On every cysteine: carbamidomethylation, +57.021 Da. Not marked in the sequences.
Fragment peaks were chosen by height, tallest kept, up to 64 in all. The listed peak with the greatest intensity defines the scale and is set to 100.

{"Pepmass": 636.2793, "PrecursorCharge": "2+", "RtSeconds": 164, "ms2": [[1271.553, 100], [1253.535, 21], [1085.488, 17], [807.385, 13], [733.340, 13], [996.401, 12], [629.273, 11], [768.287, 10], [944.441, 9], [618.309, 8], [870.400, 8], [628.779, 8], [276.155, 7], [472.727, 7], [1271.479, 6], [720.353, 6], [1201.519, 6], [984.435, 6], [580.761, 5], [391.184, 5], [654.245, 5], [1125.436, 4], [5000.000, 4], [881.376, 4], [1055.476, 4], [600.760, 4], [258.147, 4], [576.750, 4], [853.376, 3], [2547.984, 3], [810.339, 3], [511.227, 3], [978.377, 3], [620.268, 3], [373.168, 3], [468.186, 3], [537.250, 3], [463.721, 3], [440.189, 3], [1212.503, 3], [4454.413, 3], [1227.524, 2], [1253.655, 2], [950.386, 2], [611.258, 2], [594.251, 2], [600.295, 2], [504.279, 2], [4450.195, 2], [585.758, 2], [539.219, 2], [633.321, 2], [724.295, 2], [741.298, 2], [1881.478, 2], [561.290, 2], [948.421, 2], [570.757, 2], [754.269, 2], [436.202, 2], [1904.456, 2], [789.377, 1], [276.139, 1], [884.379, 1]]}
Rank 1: ADTNHDGGIDEK
Confidence: firm
PTMs: none | Molecular formula: C50H78N16O23 | Precursor error: +1.2 ppm | Matched intensity: 58% | Backbone bonds with an ion: 11 of 11 | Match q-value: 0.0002 | Measured neutral mass: 1270.544 Da | Order not fixed by the main ion series: none
Ion assignments: [(276.155, "y_2"), (391.184, "y_3"), (561.290, "y_5"), (618.309, "y_6"), (733.340, "y_7"), (870.400, "y_8"), (984.435, "y_9"), (1085.488, "y_10"), (600.760, "y_11++"), (539.219, "b_5"), (654.245, "b_6"), (768.287, "b_8"), (881.376, "b_9"), (996.401, "b_10"), (1125.436, "b_11"), (258.147, "y_2-H2O"), (373.168, "y_3-H2O"), (600.295, "y_6-H2O"), (853.376, "y_8-NH3"), (978.377, "b_10-H2O"), (511.227, "a_5"), (1271.553, "prec"), (468.186, "int DTNH")]

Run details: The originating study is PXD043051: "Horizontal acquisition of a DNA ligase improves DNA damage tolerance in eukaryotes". The material is from Adineta vaga. Experimental condition: material: whole animal soluble protein extract. Proteolysis was carried out with trypsin. These spectra were measured on timsTOF Pro.